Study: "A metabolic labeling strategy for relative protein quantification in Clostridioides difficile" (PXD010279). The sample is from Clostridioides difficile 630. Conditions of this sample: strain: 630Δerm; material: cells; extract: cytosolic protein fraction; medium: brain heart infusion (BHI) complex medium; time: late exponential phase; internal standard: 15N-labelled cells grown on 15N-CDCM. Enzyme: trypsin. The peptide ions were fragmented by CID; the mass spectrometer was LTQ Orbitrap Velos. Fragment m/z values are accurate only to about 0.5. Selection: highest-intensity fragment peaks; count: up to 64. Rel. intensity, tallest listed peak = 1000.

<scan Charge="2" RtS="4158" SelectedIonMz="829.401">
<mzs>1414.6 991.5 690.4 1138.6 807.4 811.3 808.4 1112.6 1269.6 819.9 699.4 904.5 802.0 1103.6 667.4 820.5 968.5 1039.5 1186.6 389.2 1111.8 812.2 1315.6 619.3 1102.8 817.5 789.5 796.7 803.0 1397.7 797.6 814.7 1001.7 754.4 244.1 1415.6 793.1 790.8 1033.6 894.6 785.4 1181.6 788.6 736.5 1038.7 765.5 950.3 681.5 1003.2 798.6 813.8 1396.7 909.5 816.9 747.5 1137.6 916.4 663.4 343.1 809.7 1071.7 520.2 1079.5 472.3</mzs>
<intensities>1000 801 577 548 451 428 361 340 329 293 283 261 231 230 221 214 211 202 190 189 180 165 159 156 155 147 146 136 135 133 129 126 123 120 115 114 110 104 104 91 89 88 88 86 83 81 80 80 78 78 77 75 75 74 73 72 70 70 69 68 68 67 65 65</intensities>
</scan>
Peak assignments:
ion	m/z
y2	244.1
y4	472.3
y5	619.3
y6	690.4
y7	789.5
y8	904.5
y9	991.5
y10	1138.6
y11	1269.6
y12	1397.7
y12^2	699.4
b3	389.2
b4	520.2
b5	667.4
b6	754.4
b8	968.5
b9	1039.5
b10	1186.6
b11	1315.6
b12	1414.6
b6-H2O	736.5
b12-H2O	1396.7
parent-H2O^2	820.5
b12 M+1	1415.6
Sequence: FIQMFSDVAM[Oxidation]EVPK
Chance of being right: 99%
PTMs: oxidation on M10; Calculated mass: 1656.7892 Da; Matched intensity: 53%; Cleavages seen: 11 of 13; Measured neutral mass: 1656.787 Da